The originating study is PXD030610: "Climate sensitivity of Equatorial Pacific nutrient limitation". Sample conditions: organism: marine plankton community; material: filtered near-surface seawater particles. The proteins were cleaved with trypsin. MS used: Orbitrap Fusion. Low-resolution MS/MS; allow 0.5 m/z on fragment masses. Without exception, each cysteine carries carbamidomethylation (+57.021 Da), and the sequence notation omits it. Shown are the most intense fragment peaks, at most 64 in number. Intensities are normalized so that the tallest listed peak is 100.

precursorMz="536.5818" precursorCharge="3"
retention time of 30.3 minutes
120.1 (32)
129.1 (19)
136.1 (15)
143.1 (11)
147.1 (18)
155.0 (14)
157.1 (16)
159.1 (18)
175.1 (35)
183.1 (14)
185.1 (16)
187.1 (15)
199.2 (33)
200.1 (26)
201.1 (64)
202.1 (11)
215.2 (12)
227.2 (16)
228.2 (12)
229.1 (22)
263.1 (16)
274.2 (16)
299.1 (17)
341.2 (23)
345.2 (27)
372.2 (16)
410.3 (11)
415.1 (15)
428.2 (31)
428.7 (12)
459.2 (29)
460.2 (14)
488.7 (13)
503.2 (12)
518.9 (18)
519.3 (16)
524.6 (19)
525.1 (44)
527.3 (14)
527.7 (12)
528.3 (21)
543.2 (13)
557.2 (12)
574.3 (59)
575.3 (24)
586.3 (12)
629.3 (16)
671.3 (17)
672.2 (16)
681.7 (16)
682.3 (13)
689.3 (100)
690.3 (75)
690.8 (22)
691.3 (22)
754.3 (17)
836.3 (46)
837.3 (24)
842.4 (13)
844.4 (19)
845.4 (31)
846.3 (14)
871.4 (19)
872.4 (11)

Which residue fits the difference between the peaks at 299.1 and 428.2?
The spacing of 129.1 matches glutamate (E), whose residue mass is 129.0.

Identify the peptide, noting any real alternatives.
{"QAVEDAGTFDDNAVR": "99%"}

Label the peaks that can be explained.
y6 689.3, y5 574.3, y7 836.3, y1 175.1, immonium F 120.1, b4 428.2, y4 459.2, y3 345.2, y7 M+1 837.3, b7 671.3, b8-H2O 754.3, b3 299.1, y2 274.2, b5 543.2, y5-NH3 557.2, a6 586.3

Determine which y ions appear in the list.
y1, y2, y3, y4, y5, y6 and y7.

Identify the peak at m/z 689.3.
It is y6 at m/z 689.3: the last 6 residues (DDNAVR), charge 1+.

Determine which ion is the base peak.
Peak m/z 689.3 -> y6: the last 6 residues (DDNAVR), charge 1+.